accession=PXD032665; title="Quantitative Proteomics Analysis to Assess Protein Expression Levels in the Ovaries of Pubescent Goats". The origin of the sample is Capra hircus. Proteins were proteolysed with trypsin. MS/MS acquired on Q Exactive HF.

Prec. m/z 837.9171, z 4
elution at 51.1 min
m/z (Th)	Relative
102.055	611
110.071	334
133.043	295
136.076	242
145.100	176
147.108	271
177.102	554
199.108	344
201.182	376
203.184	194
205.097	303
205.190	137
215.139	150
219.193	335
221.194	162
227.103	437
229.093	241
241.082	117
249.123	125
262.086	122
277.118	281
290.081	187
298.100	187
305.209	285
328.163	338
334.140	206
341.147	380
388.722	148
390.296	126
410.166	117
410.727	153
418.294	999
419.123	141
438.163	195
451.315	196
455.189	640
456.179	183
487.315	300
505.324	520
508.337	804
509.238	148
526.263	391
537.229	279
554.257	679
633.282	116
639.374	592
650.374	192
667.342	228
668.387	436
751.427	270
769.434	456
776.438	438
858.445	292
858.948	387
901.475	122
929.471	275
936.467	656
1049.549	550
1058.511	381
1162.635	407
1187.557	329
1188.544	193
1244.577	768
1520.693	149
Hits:
1) [+304.2054]-LSYTC[+57.0215]EEGFEIPENNVIIC[+57.0215]HMGK[+304.2054], 0.99
Mods: an iTRAQ 8-plex tag on the N-terminus, carbamidomethylation on C5, carbamidomethylation on C19 and an iTRAQ 8-plex tag on K23
Elemental formula: C132[13C]14H230N36[15N]2O45S3
Calculated monoisotopic mass: 3347.6450 Da
Mass error: -1.7 ppm
Intensity explained: 81%
Bond coverage: 17 of 22
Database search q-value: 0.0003
Taxon: Capra hircus
Measured neutral mass: 3347.639 Da
Fragment ions:
* 102.055 = imm(E)
* 110.071 = imm(H)
* 133.043 = imm(C(cam))
* 136.076 = imm(Y)
* 177.102 = int. GF-CO
* 199.108 = int. PE-CO
* 205.097 = int. GF
* 227.103 = int. PE
* 229.093 = int. NN
* 249.123 = int. FE-CO
* 262.086 = int. TC[+57.0215]
* 277.118 = int. FE
* 290.081 = int. C[+57.0215]E
* 305.209 = cleaved tag
* 328.163 = int. NNV
* 334.140 = int. EGF
* 341.147 = int. PEN
* 388.722 = y_4++
* 390.296 = a_1
* 418.294 = b_1
* 419.123 = int. C[+57.0215]EE
* 451.315 = y_1
* 455.189 = int. PENN
* 487.315 = b_2-H2O
* 505.324 = b_2
* 508.337 = y_2
* 554.257 = int. PENNV
* 639.374 = y_3
* 650.374 = b_3-H2O
* 667.342 = int. PENNVI
* 668.387 = b_3
* 751.427 = b_4-H2O
* 769.434 = b_4
* 776.438 = y_4
* 858.445 = y_12++
* 858.948 = y_12++ iso1
* 901.475 = a_5
* 929.471 = b_5
* 936.467 = y_5
* 1049.549 = y_6
* 1058.511 = b_6
* 1162.635 = y_7
* 1187.557 = b_7
* 1244.577 = b_8
* 1520.693 = b_10